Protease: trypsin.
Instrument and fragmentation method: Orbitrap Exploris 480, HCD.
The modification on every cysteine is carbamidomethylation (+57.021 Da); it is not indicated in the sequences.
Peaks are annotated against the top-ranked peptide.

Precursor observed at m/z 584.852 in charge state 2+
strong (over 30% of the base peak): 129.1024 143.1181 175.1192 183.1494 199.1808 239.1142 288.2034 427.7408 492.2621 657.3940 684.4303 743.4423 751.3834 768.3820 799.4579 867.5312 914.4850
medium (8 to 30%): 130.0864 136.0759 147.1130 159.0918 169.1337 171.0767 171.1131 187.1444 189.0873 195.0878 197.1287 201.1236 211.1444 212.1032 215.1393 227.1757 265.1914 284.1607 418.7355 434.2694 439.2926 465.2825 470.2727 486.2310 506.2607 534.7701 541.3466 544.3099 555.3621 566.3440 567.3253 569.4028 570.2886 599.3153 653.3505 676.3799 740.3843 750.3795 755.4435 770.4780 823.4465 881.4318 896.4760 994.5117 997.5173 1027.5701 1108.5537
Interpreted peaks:
ion	m/z
y1 +K	147.1130
y6	544.3099
y7 +L	657.3940
y8 +L	770.4780
y9 +P	867.5312
y9^2+	434.2694
b2 +ST	189.0873
y1-H2O	129.1024
y1-NH3	130.0864
b2-H2O	171.0767
b3-H2O	284.1607
Proposed sequence: STIPLLAATGPK
Certainty: near certain, 99%
Mods: none; Chemical formula: C53H93N13O16; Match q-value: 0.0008; Measured neutral mass: 1167.689 Da; Stretches of unproven order: S1-T2, A7-P11